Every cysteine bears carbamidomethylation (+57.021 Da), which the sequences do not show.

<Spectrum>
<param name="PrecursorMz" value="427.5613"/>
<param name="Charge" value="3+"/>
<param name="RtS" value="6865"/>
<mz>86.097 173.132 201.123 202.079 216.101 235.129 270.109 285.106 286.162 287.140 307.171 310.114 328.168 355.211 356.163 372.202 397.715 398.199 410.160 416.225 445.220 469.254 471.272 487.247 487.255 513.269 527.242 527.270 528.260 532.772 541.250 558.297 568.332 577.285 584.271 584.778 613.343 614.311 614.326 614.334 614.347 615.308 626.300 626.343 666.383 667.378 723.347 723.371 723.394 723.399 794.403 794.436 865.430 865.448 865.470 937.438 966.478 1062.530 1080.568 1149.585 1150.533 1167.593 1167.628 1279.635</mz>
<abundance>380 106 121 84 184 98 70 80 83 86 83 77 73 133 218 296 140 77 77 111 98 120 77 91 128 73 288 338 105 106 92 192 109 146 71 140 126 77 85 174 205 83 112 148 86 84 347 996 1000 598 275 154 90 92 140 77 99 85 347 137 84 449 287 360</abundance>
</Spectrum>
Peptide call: ISNTAAPVGDHAK
Estimated confidence: very strong
Calculated monoisotopic mass: 1279.6521 Da
Mass error: +7.8 ppm
Matched intensity: 45%
Backbone bonds with an ion: 9 of 12
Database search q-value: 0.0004
Observed mass: 1279.662 Da
Fragment assignments: 723.371 y7, 1167.593 y12, 86.097 imm(L/I), 1080.568 y11, 527.270 y5, 794.403 y8, 558.297 b6, 216.101 NT internal, 626.343 y6, 577.285 PVGDHA internal, 397.715 y8 2+, 1149.585 y12-H2O, 355.211 y3, 487.255 b5, 201.123 b2, 469.254 b5-H2O, 416.225 b4, 173.132 a2, 966.478 y10, 865.448 y9, 541.250 b6-NH3, 287.140 NTA internal, 1062.530 y11-H2O, 1150.533 y12-NH3, 398.199 b4-H2O, 310.114 GDH internal, 584.271 y12 2+

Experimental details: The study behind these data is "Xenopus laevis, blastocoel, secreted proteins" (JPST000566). organism=Xenopus laevis. Digest: trypsin.